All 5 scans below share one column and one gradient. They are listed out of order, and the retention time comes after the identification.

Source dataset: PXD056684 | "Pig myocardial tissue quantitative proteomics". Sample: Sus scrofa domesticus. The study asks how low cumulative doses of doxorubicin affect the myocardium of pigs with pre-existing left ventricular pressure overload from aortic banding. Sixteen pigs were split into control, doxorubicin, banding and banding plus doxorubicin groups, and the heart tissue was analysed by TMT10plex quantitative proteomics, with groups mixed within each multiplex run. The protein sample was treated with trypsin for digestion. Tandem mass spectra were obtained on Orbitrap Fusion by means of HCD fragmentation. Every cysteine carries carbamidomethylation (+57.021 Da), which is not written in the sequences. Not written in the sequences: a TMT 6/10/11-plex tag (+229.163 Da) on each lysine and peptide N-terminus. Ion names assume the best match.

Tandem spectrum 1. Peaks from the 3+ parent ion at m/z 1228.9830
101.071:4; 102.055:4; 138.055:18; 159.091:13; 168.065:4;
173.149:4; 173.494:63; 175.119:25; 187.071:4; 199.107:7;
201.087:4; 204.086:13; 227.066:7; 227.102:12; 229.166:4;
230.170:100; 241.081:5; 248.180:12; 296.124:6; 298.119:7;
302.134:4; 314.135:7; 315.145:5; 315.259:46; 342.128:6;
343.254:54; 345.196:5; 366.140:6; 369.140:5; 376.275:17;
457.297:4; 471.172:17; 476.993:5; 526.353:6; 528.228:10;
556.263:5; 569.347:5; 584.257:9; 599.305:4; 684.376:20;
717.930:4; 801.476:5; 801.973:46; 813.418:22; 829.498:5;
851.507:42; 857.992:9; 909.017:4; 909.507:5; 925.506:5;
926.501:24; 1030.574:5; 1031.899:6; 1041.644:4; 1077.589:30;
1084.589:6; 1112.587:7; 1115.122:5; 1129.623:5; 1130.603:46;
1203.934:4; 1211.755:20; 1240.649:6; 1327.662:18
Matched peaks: 101.071 is imm Q; 102.055 is imm E; 159.091 is imm W; 175.119 is y1; 199.107 is int PE-CO; 227.102 is int PE; 230.170 is tag ion; 296.124 is int SEP-H2O; 302.134 is int SVD; 314.135 is int SEP; 315.145 is int WQ; 315.259 is a1; 342.128 is int PED; 343.254 is b1; 471.172 is int PEDE; 526.353 is int PAK; 528.228 is int PESVD; 569.347 is b3; 584.257 is int PEDEI; 684.376 is b4; 717.930 is y10²⁺; 801.973 is y12²⁺; 813.418 is b5; 851.507 is y13²⁺; 909.017 is y14²⁺; 926.501 is b6; 1077.589 is y9; 1084.589 is a7; 1112.587 is b7; 1115.122 is y18²⁺; 1240.649 is b8; 1327.662 is b9
Assignment: IPEDEIWQSEPESVDVPAKPITTTFLER
Probability: 99%
Eluted at 221.1 min

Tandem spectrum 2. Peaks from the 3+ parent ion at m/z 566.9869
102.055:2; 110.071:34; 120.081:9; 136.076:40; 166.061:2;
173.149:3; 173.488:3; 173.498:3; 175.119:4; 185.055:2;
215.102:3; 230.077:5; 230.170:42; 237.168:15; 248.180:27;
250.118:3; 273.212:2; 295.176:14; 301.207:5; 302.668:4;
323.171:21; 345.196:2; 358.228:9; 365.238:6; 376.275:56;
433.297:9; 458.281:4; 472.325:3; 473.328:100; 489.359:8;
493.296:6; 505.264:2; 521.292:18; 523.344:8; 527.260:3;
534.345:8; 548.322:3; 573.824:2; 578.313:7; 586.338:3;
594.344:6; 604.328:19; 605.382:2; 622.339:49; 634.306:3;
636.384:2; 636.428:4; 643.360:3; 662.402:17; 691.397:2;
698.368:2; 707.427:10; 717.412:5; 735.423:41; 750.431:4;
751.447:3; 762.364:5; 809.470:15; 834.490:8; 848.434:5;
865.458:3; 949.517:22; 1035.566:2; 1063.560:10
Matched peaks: 136.076 is imm Y; 215.102 is int VD; 230.077 is int DN; 230.170 is tag ion; 237.168 is y2²⁺; 273.212 is a1; 301.207 is b1; 358.228 is b2; 376.275 is y1; 473.328 is y2; 493.296 is a3; 521.292 is b3; 594.344 is a4; 604.328 is b4-H2O; 622.339 is b4; 707.427 is a5; 717.412 is b5-H2O; 735.423 is b5; 750.431 is y4; 834.490 is b6; 848.434 is y5-NH3; 865.458 is y5; 949.517 is b7; 1035.566 is a8; 1063.560 is b8
Assignment: AGYTLVDNYPK
Probability: 99%
Eluted at 95.2 min

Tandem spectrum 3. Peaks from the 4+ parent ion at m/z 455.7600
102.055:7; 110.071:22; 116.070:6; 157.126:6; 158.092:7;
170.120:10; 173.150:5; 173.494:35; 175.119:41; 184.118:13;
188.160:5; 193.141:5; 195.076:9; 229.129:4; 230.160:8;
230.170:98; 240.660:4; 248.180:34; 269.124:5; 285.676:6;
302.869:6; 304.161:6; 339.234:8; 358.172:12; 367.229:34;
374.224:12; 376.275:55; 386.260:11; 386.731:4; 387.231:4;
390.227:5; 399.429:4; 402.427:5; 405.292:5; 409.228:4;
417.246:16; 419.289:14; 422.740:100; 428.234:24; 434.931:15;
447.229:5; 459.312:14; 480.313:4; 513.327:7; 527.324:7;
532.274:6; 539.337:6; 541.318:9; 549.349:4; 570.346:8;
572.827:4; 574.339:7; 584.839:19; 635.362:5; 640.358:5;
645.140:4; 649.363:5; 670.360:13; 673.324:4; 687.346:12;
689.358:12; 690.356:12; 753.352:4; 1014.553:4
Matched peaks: 102.055 is imm E; 110.071 is imm H; 184.118 is b1²⁺; 230.170 is tag ion; 240.660 is b2²⁺; 339.234 is a1; 367.229 is b1; 376.275 is y1; 390.227 is b6³⁺; 419.289 is b3²⁺; 459.312 is y2-CH4SO; 480.313 is b2; 527.324 is b5²⁺; 574.339 is int KSE; 584.839 is b6²⁺; 640.358 is b7-H2O²⁺; 649.363 is b7²⁺
Assignment: HLKSEDEM[Oxidation]K
Probability: 99%
Eluted at 18.6 min

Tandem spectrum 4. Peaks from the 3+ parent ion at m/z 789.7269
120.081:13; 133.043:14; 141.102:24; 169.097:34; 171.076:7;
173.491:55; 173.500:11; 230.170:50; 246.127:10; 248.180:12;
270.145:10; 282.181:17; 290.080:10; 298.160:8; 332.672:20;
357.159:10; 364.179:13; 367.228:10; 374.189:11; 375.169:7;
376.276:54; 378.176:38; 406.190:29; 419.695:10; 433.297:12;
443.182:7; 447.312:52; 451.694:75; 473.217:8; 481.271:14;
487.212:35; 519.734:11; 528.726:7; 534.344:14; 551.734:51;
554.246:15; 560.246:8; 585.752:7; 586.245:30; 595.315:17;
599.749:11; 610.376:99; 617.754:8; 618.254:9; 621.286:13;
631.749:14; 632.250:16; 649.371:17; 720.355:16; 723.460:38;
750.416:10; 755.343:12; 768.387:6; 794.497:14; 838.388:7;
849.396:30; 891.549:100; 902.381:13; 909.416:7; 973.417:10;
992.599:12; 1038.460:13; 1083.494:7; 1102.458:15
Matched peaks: 133.043 is imm C(cam); 141.102 is int PA-CO; 169.097 is int PA; 230.170 is tag ion; 270.145 is int TPA; 282.181 is int PAI; 290.080 is int EC; 298.160 is b3²⁺; 357.159 is int CLT-H2O; 367.228 is b1; 375.169 is int CLT; 376.276 is y1; 378.176 is b4²⁺; 443.182 is b5-NH3²⁺; 447.312 is y2; 451.694 is b5²⁺; 481.271 is b2; 487.212 is b6²⁺; 551.734 is b7²⁺; 595.315 is b3; 610.376 is y3; 631.749 is b8²⁺; 632.250 is b8²⁺ isotope; 723.460 is y4; 755.343 is b4; 794.497 is y5; 838.388 is b5-CH4SO; 891.549 is y6; 902.381 is b5; 909.416 is b6-CH4SO; 973.417 is b6; 992.599 is y7; 1038.460 is b7-CH4SO; 1102.458 is b7
Assignment: HNNCM[Oxidation]AECLTPAIYAK
Probability: 99%
Eluted at 65.1 min

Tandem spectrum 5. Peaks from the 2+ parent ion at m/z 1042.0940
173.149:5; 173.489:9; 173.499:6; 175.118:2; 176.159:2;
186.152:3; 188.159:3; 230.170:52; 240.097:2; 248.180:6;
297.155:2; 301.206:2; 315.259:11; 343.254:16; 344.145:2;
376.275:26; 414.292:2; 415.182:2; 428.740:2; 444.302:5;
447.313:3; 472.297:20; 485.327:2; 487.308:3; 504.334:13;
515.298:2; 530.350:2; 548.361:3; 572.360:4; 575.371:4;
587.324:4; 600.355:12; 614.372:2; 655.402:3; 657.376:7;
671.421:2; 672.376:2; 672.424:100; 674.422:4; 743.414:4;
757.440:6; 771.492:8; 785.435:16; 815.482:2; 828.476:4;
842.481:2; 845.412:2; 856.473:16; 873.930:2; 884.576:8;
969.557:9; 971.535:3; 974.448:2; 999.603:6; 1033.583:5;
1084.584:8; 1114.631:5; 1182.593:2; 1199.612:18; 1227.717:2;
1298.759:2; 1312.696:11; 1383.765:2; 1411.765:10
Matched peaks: 230.170 is tag ion; 297.155 is int PAQ; 315.259 is a1; 343.254 is b1; 344.145 is int IDD; 376.275 is y1; 415.182 is int AIDD; 444.302 is a2; 472.297 is b2; 487.308 is y2-NH3; 504.334 is y2; 572.360 is a3; 575.371 is y3; 600.355 is b3; 655.402 is y4-NH3; 657.376 is b4; 672.424 is y4; 757.440 is a5; 771.492 is y5; 785.435 is b5; 828.476 is a6; 856.473 is b6; 884.576 is y6; 969.557 is b7; 999.603 is y7; 1033.583 is parent-NH3²⁺; 1084.584 is b8; 1114.631 is y8; 1182.593 is b9-NH3; 1199.612 is b9; 1227.717 is y9; 1298.759 is y10; 1312.696 is b10; 1383.765 is a11; 1411.765 is b11
Assignment: LEQGQAIDDLVPAQK
Probability: 99%
Likely also present: LEDEEEMNAELTAK, 2+, precursor 1040.53. Ions: 447.313 is y2; 548.361 is y3; 587.324 is b3; 845.412 is b5; 974.448 is b6
Eluted at 138.6 min